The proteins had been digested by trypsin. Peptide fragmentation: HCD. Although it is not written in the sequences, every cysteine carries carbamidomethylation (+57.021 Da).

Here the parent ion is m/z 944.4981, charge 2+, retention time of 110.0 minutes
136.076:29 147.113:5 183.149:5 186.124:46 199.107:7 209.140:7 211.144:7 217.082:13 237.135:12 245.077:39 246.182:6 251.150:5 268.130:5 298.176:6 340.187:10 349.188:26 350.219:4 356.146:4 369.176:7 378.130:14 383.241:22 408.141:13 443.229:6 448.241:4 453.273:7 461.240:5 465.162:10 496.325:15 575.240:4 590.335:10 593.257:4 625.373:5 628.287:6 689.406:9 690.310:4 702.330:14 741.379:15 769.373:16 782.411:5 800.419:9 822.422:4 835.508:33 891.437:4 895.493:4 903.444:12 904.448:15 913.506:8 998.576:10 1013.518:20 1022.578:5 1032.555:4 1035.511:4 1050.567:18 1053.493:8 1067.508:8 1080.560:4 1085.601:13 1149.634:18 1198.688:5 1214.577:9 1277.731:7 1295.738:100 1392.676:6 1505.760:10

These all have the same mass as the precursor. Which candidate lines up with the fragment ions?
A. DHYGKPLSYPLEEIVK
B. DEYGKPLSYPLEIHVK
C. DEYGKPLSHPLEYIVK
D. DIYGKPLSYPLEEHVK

It's B: DEYGKPLSYPLEIHVK. Matched ions (b and y): 2 for A, 18 for B, 11 for C and 4 for D.

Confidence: 99%
Annotation: y1 = 147.113, y2 = 246.182, y3 = 383.241, y4 = 496.325, y5 = 625.373, y7 = 835.508, y8 = 998.576, y9 = 1085.601, y10 = 1198.688, y11 = 1295.738, b2 = 245.077, b3 = 408.141, b4 = 465.162, b5 = 593.257, b6 = 690.310, b9 = 1053.493, b12 = 1392.676, b13 = 1505.760, y11-H2O = 1277.731, a2 = 217.082, internal PL-CO = 183.149, internal GK = 186.124, internal HV-CO = 209.140, internal PL = 211.144, internal HV = 237.135, internal IH = 251.150, internal PLS = 298.176, internal PLE = 340.187, internal YGK = 349.188, internal IHV = 350.219, internal PLEI = 453.273, internal PLSY = 461.240, internal PLEIH = 590.335, Imm-Y = 136.076